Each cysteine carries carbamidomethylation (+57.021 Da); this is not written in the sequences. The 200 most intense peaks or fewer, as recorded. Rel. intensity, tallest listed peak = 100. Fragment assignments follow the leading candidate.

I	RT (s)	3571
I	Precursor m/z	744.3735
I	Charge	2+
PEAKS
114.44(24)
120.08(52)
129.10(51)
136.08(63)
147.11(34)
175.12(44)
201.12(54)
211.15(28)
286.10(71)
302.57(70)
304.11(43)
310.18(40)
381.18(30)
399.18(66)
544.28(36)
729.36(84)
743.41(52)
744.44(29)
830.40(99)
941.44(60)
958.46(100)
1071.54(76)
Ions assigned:
- 147.11: y1 +K
- 310.18: y2 +Y
- 544.28: y4 +SF
- 729.36: y6 +AN
- 830.40: y7 +T
- 958.46: y8 +Q
- 1071.54: y9 +L
- 304.11: b3 +ESS
- 129.10: y1-18
- 941.44: y8-17
- 286.10: b3-18
- 399.18: b4-18
- 201.12: int(SL)
- 120.08: imm. F
- 136.08: imm. Y
Call: ESSLLQTANSFYK
Conf.: high, 99%
Modifications: none; Calculated monoisotopic mass: 1486.7304 Da; Error: +1.4 ppm; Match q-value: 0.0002; Protein: Protein transport protein SEC24 (ASPBRDRAFT_496933, A0A1L9UNV7); Protein positions: 481-493; Organism: Aspergillus brasiliensis; Precursor neutral mass: 1486.732 Da

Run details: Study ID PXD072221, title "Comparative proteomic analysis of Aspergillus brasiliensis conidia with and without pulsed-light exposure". This sample is of Aspergillus brasiliensis CBS 101740 origin. Experimental condition: strain: CBS 101740; material: conidia; treatment: untreated control; dose: 0 J/cm2. Proteins were proteolysed with trypsin. The measurements were made on Q Exactive HF.